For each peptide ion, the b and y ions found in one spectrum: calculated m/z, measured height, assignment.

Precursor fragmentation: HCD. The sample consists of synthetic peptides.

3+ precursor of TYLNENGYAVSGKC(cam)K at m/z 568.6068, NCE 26
147.113   62 <y1>
265.118   232 <b2>
290.150   12 <y5²⁺>
307.143   12 <y2>
378.202   39 <b3>
492.260   20 <y4>
542.266   55 <y10²⁺>
579.292   83 <y5>
606.788   80 <y11²⁺>
663.809   425 <y12²⁺>
678.360   46 <y6>
720.351   999 <y13²⁺>
749.397   56 <y7>
801.883   44 <y14²⁺>
969.482   28 <y9>

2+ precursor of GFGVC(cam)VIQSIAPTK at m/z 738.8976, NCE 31
147.113   650 <y1>
205.097   358 <b2>
248.160   112 <y2>
262.119   886 <b3>
345.213   972 <y3>
361.187   235 <b4>
416.250   703 <y4>
521.218   84 <b5>
529.334   79 <y5>
558.808   94 <y10²⁺>
616.366   365 <y6>
620.286   97 <b6>
733.370   127 <b7>
744.425   421 <y7>
857.509   767 <y8>
956.578   394 <y9>
1116.608   999 <y10>

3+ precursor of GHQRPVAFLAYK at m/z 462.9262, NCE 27
147.113   304 <y1>
195.088   418 <b2>
240.127   75 <b4²⁺>
288.654   26 <b5²⁺>
310.176   191 <y2>
323.146   24 <b3>
338.188   69 <b6²⁺>
373.706   117 <b7²⁺>
381.213   82 <y3>
447.241   403 <b8²⁺>
454.766   41 <y8²⁺>
479.247   39 <b4>
494.297   58 <y4>
503.783   475 <b9²⁺>
532.816   139 <y9²⁺>
539.301   434 <b10²⁺>
596.846   999 <y10²⁺>
620.833   46 <b11²⁺>
641.366   59 <y5>
675.369   25 <b6>
712.403   88 <y6>
746.406   62 <b7>
811.471   13 <y7>
893.474   149 <b8>
908.524   51 <y8>
1006.558   37 <b9>
1077.595   142 <b10>

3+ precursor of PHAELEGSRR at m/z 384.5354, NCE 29
175.119   128 <y1>
235.119   260 <b2>
238.140   228 <y4²⁺>
302.662   12 <y5²⁺>
359.204   175 <y6²⁺>
423.725   139 <y7²⁺>
435.199   12 <b4>
459.244   999 <y8²⁺>
475.274   41 <y4>
527.773   520 <y9²⁺>
604.316   17 <y5>
717.400   18 <y6>
917.480   16 <y8>

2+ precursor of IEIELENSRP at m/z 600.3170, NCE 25
116.071   94 <y1>
243.134   999 <b2>
356.218   208 <b3>
359.204   77 <y3>
473.247   156 <y4>
479.254   280 <y8²⁺>
485.261   167 <b4>
542.785   167 <b9²⁺>
602.289   272 <y5>
715.373   419 <y6>
844.416   625 <y7>
957.500   984 <y8>
1084.563   149 <b9>
1086.543   121 <y9>

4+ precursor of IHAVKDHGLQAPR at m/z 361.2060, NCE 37
136.589   96 <y2²⁺>
172.108   20 <y3²⁺>
175.119   775 <y1>
251.150   582 <b2>
267.817   43 <b7³⁺>
272.172   999 <y2>
275.179   3 <b5²⁺>
286.824   5 <b8³⁺>
322.187   252 <b3>
343.209   360 <y3>
367.205   3 <b10³⁺>
389.720   39 <y7²⁺>
401.222   11 <b7²⁺>
421.256   27 <b4>
429.733   164 <b8²⁺>
443.578   3 <y12³⁺>
447.233   3 <y8²⁺>
471.267   172 <y4>
486.275   10 <b9²⁺>
511.281   11 <y9²⁺>
560.815   3 <y10²⁺>
584.352   30 <y5>
596.333   3 <y11²⁺>
641.373   88 <y6>
664.378   3 <b6>
778.432   34 <y7>
858.458   10 <b8>
893.459   16 <y8>

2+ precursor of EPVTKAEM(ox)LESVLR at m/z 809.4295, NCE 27
175.119   250 <y1>
288.203   89 <y2>
326.171   55 <b3>
427.219   82 <b4>
474.303   237 <y4>
555.314   53 <b5>
596.324   205 <y10²⁺>
603.346   63 <y5>
626.351   67 <b6>
646.848   494 <y11²⁺>
696.382   197 <y12²⁺>
716.430   61 <y6>
744.908   745 <y13²⁺>
755.393   68 <b7>
863.466   188 <y7>
992.508   435 <y8>
1063.545   999 <y9>
1191.640   296 <y10>
1292.688   292 <y11>
1391.756   59 <y12>

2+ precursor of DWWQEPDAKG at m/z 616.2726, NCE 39
204.134   482 <y2>
244.129   19 <y5²⁺>
275.171   665 <y3>
302.114   575 <b2>
390.198   128 <y4>
487.251   999 <y5>
488.193   31 <b3>
616.294   136 <y6>
744.352   80 <y7>
930.432   123 <y8>